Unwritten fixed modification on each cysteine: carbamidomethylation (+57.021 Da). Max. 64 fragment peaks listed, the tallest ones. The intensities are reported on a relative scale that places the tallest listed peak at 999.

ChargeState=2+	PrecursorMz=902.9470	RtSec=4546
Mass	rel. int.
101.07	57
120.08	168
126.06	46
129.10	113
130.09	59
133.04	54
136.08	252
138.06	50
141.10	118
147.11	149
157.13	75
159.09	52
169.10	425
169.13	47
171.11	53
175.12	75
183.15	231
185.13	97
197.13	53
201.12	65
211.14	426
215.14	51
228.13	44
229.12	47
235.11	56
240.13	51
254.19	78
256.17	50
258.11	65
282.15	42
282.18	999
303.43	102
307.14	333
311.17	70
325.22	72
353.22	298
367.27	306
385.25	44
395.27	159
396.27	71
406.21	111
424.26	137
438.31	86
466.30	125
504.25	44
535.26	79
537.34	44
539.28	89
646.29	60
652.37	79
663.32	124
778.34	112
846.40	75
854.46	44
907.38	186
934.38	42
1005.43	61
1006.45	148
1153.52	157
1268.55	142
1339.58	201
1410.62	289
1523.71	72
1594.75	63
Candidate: LPAIAADFVEDQEVCK 0.99
Formula: C79H125N19O27S
Calculated monoisotopic mass: 1803.8713 Da
Error: +4.5 ppm
Share of listed intensity explained: 83%
Backbone bonds with an ion: 15 of 15
Protein match: Albumin (Alb, P07724)
Protein positions: 326-341
Specificity: one end was not made by the enzyme
Order not shown by the fragments: none
Fragment matches: 282.18 b3, 211.14 b2, 169.10 internal PA, 307.14 y2, 367.27 a4, 353.22 internal PAIA, 1410.62 y12, 183.15 a2, 1339.58 y11, 907.38 y7, 120.08 imm F, 395.27 b4, 1153.52 y9, 147.11 y1, 1006.45 y8, 1268.55 y10, 424.26 internal PAIAA, 466.30 b5, 663.32 y5, 141.10 internal PA-CO, 129.10 y1-H2O, 778.34 y6, 406.21 y3, 185.13 internal AI, 539.28 internal PAIAAD, 438.31 a5, 535.26 y4, 652.37 b7, 254.19 a3, 846.40 y15 2+, 157.13 internal AI-CO, 1523.71 y13, 258.11 internal QE, 201.12 internal VE-CO, 1594.75 y14, 646.29 y5-NH3, 130.09 y1-NH3, 101.07 imm Q, 133.04 imm C(cam), 256.17 internal AIA, 229.12 internal VE, 537.34 b6

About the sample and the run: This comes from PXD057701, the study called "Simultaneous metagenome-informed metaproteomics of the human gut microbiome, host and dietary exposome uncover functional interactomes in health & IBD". The study's record names Homo sapiens and Mus musculus. Digested with trypsin. Ion dissociation was performed by HCD.